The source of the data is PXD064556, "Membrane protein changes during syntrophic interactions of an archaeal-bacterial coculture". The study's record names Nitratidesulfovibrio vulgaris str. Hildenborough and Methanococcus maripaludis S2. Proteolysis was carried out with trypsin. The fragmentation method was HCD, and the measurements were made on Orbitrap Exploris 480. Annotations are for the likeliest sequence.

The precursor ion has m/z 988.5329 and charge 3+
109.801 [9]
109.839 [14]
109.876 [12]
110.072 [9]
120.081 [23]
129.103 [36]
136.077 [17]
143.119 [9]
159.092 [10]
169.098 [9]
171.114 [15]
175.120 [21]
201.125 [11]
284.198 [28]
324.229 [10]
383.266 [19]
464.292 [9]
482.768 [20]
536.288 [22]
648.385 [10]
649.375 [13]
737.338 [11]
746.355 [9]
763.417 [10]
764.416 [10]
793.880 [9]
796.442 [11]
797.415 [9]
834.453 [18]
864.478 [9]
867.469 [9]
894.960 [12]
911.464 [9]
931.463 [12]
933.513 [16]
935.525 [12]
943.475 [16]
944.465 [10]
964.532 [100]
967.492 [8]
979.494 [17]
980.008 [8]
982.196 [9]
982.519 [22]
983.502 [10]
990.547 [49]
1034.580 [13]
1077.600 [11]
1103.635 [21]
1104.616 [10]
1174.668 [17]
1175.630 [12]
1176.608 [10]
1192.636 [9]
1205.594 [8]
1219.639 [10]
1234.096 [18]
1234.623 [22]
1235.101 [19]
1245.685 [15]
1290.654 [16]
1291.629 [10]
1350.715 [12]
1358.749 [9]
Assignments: y1 (175.120) | y5 (648.385) | y6 (763.417) | y7 (834.453) | y8 (933.513) | y9 (990.547) | y10 (1103.635) | y11 (1174.668) | y12 (1245.685) | b12 (1290.654) | y22-NH3 2+ (1176.608) | parent-H2O 3+ (982.519) | internal LVLG (383.266) | imm(H) (110.072)
Candidate: (ac)-AVLVLGHMNPDTDSIIAAIGVADLMTKR [0.90]
Mods: acetylation on the N-terminus; Elemental formula: C129H219N35O40S2; Theoretical neutral mass: 2962.5620 Da; Residues whose order the peaks leave open: A1-T12, D13-I16, L24-K27